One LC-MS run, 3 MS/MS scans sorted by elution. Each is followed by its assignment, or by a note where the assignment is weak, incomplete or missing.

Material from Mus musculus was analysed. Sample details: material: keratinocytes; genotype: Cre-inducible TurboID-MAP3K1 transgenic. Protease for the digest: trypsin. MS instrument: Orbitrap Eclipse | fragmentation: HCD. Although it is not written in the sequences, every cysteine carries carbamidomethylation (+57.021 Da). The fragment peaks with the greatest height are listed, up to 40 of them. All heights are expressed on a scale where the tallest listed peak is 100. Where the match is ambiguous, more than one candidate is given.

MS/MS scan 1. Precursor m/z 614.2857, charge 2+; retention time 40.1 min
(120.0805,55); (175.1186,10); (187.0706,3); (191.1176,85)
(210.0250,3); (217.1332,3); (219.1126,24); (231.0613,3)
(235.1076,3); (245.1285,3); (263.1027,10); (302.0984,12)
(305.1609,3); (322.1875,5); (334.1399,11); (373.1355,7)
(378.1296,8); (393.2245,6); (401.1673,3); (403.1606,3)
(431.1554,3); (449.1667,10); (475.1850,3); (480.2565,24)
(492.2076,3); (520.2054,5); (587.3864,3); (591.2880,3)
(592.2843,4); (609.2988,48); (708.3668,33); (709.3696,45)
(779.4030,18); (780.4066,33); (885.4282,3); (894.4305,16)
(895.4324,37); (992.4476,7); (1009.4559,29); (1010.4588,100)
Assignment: unassigned

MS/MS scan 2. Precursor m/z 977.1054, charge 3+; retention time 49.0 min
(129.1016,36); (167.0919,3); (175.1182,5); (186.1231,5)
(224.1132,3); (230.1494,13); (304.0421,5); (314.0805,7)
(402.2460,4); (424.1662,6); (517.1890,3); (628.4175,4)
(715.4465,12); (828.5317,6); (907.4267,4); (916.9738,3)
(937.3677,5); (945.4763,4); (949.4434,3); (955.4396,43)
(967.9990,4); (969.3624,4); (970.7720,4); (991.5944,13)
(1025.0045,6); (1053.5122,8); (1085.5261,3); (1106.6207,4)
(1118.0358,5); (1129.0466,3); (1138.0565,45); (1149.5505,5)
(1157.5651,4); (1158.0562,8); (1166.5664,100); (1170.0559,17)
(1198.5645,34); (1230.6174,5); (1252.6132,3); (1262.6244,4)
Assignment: no reliable match

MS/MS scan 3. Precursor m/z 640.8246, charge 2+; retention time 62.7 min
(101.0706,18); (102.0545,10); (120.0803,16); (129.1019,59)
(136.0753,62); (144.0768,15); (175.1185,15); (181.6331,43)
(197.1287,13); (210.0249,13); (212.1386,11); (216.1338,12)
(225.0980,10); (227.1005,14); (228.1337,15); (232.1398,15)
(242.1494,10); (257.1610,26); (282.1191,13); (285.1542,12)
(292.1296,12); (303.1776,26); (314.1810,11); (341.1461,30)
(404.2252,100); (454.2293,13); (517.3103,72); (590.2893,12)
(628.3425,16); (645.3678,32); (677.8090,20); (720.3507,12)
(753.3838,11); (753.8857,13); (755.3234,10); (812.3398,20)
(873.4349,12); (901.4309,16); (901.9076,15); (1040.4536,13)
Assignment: KQFQLMENSR - unlikely
Ions assigned:
(101.0706,18) "imm Q"; (102.0545,10) "imm E"; (120.0803,16) "imm F"; (129.1019,59) "none"
(136.0753,62) "none"; (144.0768,15) "none"; (175.1185,15) "y1"; (181.6331,43) "none"
(197.1287,13) "none"; (210.0249,13) "none"; (212.1386,11) "none"; (216.1338,12) "none"
(225.0980,10) "none"; (227.1005,14) "none"; (228.1337,15) "none"; (232.1398,15) "none"
(242.1494,10) "none"; (257.1610,26) "b2"; (282.1191,13) "none"; (285.1542,12) "none"
(292.1296,12) "none"; (303.1776,26) "none"; (314.1810,11) "b5-H2O++"; (341.1461,30) "none"
(404.2252,100) "b3"; (454.2293,13) "none"; (517.3103,72) "none"; (590.2893,12) "none"
(628.3425,16) "b5-NH3"; (645.3678,32) "b5"; (677.8090,20) "none"; (720.3507,12) "none"
(753.3838,11) "none"; (753.8857,13) "none"; (755.3234,10) "none"; (812.3398,20) "none"
(873.4349,12) "none"; (901.4309,16) "none"; (901.9076,15) "none"; (1040.4536,13) "none"